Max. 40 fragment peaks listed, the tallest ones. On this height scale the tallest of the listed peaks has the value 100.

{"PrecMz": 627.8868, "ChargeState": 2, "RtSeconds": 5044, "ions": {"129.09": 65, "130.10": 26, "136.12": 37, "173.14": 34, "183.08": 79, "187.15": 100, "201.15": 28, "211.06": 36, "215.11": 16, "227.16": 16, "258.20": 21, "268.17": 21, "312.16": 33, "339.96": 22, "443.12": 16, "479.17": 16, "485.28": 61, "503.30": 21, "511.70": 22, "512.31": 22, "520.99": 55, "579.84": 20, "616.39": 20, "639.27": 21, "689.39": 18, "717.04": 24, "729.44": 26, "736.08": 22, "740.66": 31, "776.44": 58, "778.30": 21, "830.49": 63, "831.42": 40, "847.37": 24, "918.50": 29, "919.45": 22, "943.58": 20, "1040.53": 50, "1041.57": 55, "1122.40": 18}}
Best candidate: TLPLTLLDLQK
Chance of being right: 0.99
Mods: none
Calculated mass: 1253.7595 Da
Residues whose order the peaks leave open: T1-L2, D8-K11
What each peak is: 187.15 a2, 129.09 y1-H2O, 830.49 y7, 520.99 y9^2, 1040.53 y9, 831.42 y7 isotope, 312.16 b3, 729.44 y6, 503.30 y4, 639.27 b6, 258.20 y2-NH3, 943.58 y8, 616.39 y5, 215.11 b2

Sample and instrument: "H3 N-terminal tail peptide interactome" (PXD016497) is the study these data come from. The material is from Xenopus laevis. Digested with trypsin. Fragment spectra were generated by HCD and measured on Orbitrap Fusion. Fragments were measured at unit resolution, so match them within 0.5 m/z.